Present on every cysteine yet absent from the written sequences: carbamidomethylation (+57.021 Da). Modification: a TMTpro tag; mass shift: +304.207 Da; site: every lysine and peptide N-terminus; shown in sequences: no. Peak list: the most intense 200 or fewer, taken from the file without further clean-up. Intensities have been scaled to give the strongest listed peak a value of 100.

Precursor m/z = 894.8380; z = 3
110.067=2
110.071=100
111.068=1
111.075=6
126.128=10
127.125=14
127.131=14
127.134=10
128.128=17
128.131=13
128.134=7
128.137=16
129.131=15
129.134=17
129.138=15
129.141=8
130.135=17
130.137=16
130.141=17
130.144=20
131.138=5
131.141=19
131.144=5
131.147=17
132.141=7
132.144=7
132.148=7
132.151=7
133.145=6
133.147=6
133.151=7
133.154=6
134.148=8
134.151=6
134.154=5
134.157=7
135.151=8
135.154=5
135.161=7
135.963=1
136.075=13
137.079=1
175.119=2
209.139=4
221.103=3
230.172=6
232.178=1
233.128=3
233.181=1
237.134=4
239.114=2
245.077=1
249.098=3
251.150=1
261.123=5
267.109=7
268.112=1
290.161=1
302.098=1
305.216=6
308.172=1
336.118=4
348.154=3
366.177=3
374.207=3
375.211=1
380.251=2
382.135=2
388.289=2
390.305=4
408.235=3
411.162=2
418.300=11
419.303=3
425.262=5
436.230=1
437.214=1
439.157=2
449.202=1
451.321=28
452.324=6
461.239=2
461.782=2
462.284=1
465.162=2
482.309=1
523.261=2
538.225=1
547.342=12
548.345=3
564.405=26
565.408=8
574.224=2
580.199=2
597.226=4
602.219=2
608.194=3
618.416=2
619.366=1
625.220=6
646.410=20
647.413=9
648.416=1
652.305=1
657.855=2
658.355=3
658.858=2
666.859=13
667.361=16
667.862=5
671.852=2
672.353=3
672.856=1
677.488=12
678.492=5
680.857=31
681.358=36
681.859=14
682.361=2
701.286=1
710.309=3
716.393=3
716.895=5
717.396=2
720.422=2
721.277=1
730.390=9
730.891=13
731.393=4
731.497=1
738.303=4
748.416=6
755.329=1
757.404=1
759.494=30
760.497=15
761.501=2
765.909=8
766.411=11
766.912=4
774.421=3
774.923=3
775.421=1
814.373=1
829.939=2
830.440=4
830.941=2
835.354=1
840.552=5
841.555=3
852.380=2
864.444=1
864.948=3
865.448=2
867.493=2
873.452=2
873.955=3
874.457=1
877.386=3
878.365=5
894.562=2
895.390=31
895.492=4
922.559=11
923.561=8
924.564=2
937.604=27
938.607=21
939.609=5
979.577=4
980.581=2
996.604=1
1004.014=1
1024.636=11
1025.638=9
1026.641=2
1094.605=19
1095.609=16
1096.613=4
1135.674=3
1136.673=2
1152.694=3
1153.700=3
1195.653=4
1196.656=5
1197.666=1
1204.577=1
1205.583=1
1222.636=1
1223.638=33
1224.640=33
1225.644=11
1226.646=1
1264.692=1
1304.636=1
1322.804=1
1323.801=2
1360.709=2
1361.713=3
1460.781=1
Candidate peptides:
- IEVLYGDEHVAQSPYILK	99%
Monoisotopic mass: 2681.4925 Da | Mass error: -0.1 ppm | Share of listed intensity explained: 85% | Cleavages seen: 17 of 17 | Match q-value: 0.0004 | Species: Homo sapiens
Interpreted peaks: 110.071 imm H; 111.075 imm H+i; 126.128 reporter ion; 127.125 reporter ion; 127.131 reporter ion; 127.134 reporter ion; 128.128 reporter ion; 128.131 reporter ion; 128.134 reporter ion; 128.137 reporter ion; 129.131 reporter ion; 129.134 reporter ion; 129.138 reporter ion; 129.141 reporter ion; 130.135 reporter ion; 130.137 reporter ion; 130.141 reporter ion; 130.144 reporter ion; 131.138 reporter ion; 131.141 reporter ion; 131.144 reporter ion; 131.147 reporter ion; 132.141 reporter ion; 132.144 reporter ion; 132.148 reporter ion; 132.151 reporter ion; 133.145 reporter ion; 133.147 reporter ion; 133.151 reporter ion; 133.154 reporter ion; 134.148 reporter ion; 134.151 reporter ion; 134.154 reporter ion; 134.157 reporter ion; 135.151 reporter ion; 135.154 reporter ion; 135.161 reporter ion; 136.075 imm Y; 137.079 imm Y+i; 209.139 internal HV-CO; 233.128 internal PY-CO; 237.134 internal HV; 239.114 internal EH-CO; 245.077 internal DE; 249.098 internal EH-H2O; 261.123 internal PY; 267.109 internal EH; 268.112 internal EH+i; 302.098 internal GDE; 305.216 whole tag; 308.172 internal HVA; 336.118 internal YGD; 348.154 internal SPY; 366.177 internal EHV; 374.207 internal PYI; 375.211 internal PYI+i; 382.135 internal DEH; 390.305 a1; 418.300 b1; 419.303 b1+i; 436.230 internal HVAQ; 437.214 internal EHVA; 439.157 internal GDEH; 449.202 internal LYGD; 451.321 y1; 452.324 y1+i; 461.239 internal SPYI; 465.162 internal YGDE; 547.342 b2; 548.345 b2+i; 564.405 y2; 565.408 y2+i; 618.416 a3; 646.410 b3; 647.413 b3+i; 648.416 b3+2i; 671.852 b9-H2O²⁺; 672.353 b9-H2O²⁺+i; 672.856 b9-H2O²⁺+2i; 677.488 y3; 678.492 y3+i; 680.857 b9²⁺; 681.358 b9²⁺+i; 681.859 b9²⁺+2i; 682.361 b9²⁺+3i; 730.390 b10²⁺; 730.891 b10²⁺+i; 731.393 b10²⁺+2i; 731.497 a4; 759.494 b4; 760.497 b4+i; 761.501 b4+2i; 765.909 b11²⁺; 766.411 b11²⁺+i; 766.912 b11²⁺+2i; 829.939 b12²⁺; 830.440 b12²⁺+i; 830.941 b12²⁺+2i; 840.552 y4; 841.555 y4+i; 864.444 b13-H2O²⁺; 864.948 b13-NH3²⁺; 865.448 b13-NH3²⁺+i; 873.452 b13²⁺; 873.955 b13²⁺+i; 874.457 b13²⁺+2i; 894.562 a5; 922.559 b5; 923.561 b5+i; 924.564 b5+2i; 937.604 y5; 938.607 y5+i; 939.609 y5+2i; 979.577 b6; 980.581 b6+i; 1024.636 y6; 1025.638 y6+i; 1026.641 y6+2i; 1094.605 b7; 1095.609 b7+i; 1096.613 b7+2i; 1135.674 y7-NH3; 1136.673 y7-NH3+i; 1152.694 y7; 1153.700 y7+i; 1195.653 a8; 1196.656 a8+i; 1197.666 a8+2i; 1223.638 b8; 1224.640 b8+i; 1225.644 b8+2i; 1226.646 b8+3i; 1322.804 y9; 1323.801 y9+i; 1360.709 b9; 1361.713 b9+i

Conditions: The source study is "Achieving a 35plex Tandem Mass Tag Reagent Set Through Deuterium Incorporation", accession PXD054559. Species sampled: Homo sapiens. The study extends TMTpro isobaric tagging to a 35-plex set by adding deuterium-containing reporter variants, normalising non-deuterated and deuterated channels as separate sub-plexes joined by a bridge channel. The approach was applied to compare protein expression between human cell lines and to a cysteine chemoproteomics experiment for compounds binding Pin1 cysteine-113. Recorded for this sample: material: cells. The peptides result from digestion with trypsin. Which fragmentation method? HCD.